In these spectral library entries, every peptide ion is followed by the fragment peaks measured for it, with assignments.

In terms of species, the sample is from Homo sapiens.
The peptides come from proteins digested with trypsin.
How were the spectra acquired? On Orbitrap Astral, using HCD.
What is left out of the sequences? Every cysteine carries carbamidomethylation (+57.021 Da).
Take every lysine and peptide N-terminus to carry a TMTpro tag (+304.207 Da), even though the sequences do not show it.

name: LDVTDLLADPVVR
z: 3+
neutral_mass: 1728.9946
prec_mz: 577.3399
mz: [120.082, 136.075, 159.092, 194.649, 197.128, 233.180, 280.660, 305.216, 358.218, 387.165, 392.557, 405.232, 418.298, 451.321, 453.281, 470.307, 508.343, 533.327, 565.368, 567.330, 568.784, 573.340, 597.661, 648.336, 656.374, 663.339, 677.900, 724.452, 727.435, 733.446, 745.495, 749.459, 763.667, 767.395, 769.459, 781.055, 791.398, 792.423, 799.185, 804.407, 811.165, 813.449, 828.184, 829.666, 834.437, 841.393, 841.436, 848.470, 862.436, 873.545, 925.447, 944.732, 959.983, 961.566, 991.472, 994.008, 995.443, 1013.815, 1018.247, 1077.533, 1077.792, 1172.246, 1218.281, 1228.522]
intensity: [11.2, 100.0, 19.3, 12.2, 17.7, 11.0, 11.9, 17.0, 11.5, 10.5, 14.4, 10.4, 29.3, 11.6, 15.9, 68.0, 23.9, 32.7, 60.6, 15.8, 10.5, 37.1, 17.1, 16.0, 26.9, 14.6, 11.8, 15.4, 10.8, 13.7, 10.8, 20.3, 19.6, 10.6, 10.6, 12.7, 27.9, 17.0, 17.6, 29.7, 18.3, 62.7, 10.7, 17.7, 14.2, 26.7, 13.1, 45.1, 40.5, 16.7, 20.4, 10.9, 18.2, 17.3, 13.7, 23.7, 12.2, 16.4, 16.4, 20.9, 22.1, 11.2, 12.7, 13.5]
ion: [null, null, null, null, null, null, null, "cleaved tag", null, null, null, null, "b1", null, "y4-NH3", "y4", null, "b2", null, "y5-H2O", null, null, null, null, "y6", null, null, null, null, "b4", null, null, null, null, "y7", null, null, null, null, null, null, null, null, null, null, null, null, "b5", null, null, null, null, null, "b6", null, null, null, null, null, null, null, null, null, null]
Certainty: 0.98

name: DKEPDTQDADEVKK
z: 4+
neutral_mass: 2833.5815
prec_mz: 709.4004
mz: [230.170, 233.180, 248.197, 305.214, 322.240, 406.262, 420.239, 442.311, 451.317, 477.296, 491.294, 494.251, 547.365, 597.332, 597.842, 620.323, 649.397, 677.044, 684.171, 687.377, 691.401, 694.633, 700.396, 705.145, 706.917, 723.458, 747.084, 760.399, 769.398, 780.480, 786.434, 820.454, 821.478, 844.128, 873.152, 883.627, 887.830, 891.492, 892.147, 894.174, 917.944, 928.005, 931.409, 976.500, 983.013, 985.050, 997.550, 1035.535, 1096.566, 1112.562, 1128.090, 1130.618, 1188.634, 1244.669, 1248.648, 1253.683, 1255.637, 1256.165, 1256.666, 1260.663, 1261.669, 1263.668, 1480.797, 1481.787]
intensity: [28.2, 10.0, 5.6, 13.8, 9.1, 7.0, 14.3, 6.7, 30.5, 14.4, 16.5, 6.5, 5.2, 21.3, 6.9, 16.1, 20.6, 5.5, 7.6, 25.8, 26.2, 9.2, 100.0, 7.7, 12.2, 8.6, 6.9, 6.1, 12.4, 12.2, 5.6, 5.7, 14.0, 9.5, 5.2, 7.0, 5.9, 13.1, 56.0, 8.5, 5.4, 13.9, 5.7, 6.3, 7.9, 7.5, 5.2, 8.2, 9.1, 6.1, 8.8, 5.2, 8.2, 7.7, 10.8, 7.3, 5.4, 13.6, 31.8, 14.7, 17.2, 11.4, 7.4, 9.8]
ion: [null, null, null, "cleaved tag", null, null, "b1", "y2(2+)", "y1", null, "b3(2+)", null, "y4-H2O(2+)", "b5(2+)", null, null, "y6(2+)", null, null, null, null, null, null, "precursor-NH3(4+)", "y7(2+)", null, null, "b8-H2O(2+)", "b8(2+)", null, null, null, null, null, null, "y2", null, null, null, null, "b11-H2O(2+)", null, null, null, "y12-H2O(2+)", null, null, null, null, null, null, null, null, null, null, null, null, null, null, null, null, null, null, null]
Certainty: 0.99

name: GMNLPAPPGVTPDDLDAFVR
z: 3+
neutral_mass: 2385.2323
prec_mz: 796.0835
mz: [110.071, 159.092, 184.073, 211.107, 212.106, 233.164, 297.156, 323.207, 330.177, 353.105, 362.239, 387.148, 390.304, 392.219, 434.264, 449.183, 451.319, 484.750, 492.293, 502.296, 512.219, 515.255, 525.335, 534.354, 538.225, 543.286, 556.288, 564.399, 598.848, 607.317, 643.323, 686.307, 690.408, 692.413, 701.350, 704.375, 706.339, 711.345, 720.406, 749.877, 770.405, 778.453, 787.379, 808.977, 810.481, 835.427, 838.999, 847.534, 888.495, 907.449, 908.390, 944.464, 950.456, 976.505, 979.844, 1047.507, 1086.103, 1104.527, 1147.614, 1148.550, 1255.697, 1401.688, 1501.719, 1569.784]
intensity: [16.0, 21.7, 9.6, 10.3, 11.7, 8.2, 10.5, 18.6, 15.4, 7.8, 11.2, 11.1, 12.1, 18.4, 18.4, 8.7, 26.0, 18.2, 54.6, 7.9, 17.9, 17.8, 9.3, 20.8, 11.6, 9.4, 7.9, 10.0, 22.3, 40.3, 8.9, 8.1, 10.2, 26.6, 10.6, 12.1, 18.6, 8.8, 40.5, 100.0, 8.9, 10.6, 8.1, 58.9, 17.2, 12.9, 9.1, 10.1, 38.3, 12.6, 8.2, 16.3, 8.1, 18.4, 15.4, 21.9, 37.3, 13.9, 14.1, 32.7, 19.5, 11.7, 9.2, 9.9]
ion: [null, null, null, null, null, null, null, null, null, null, "b1", null, null, null, null, null, null, null, "y4", null, null, "y9-H2O(2+)", null, null, null, null, null, null, null, "b3", null, null, null, null, "y13(2+)", null, null, null, "b4", "y14(2+)", null, null, null, null, null, "y7", null, null, "b6", null, null, null, "y8", null, null, "y9", null, null, null, "y10", null, "y13", null, "y15"]
Certainty: 0.99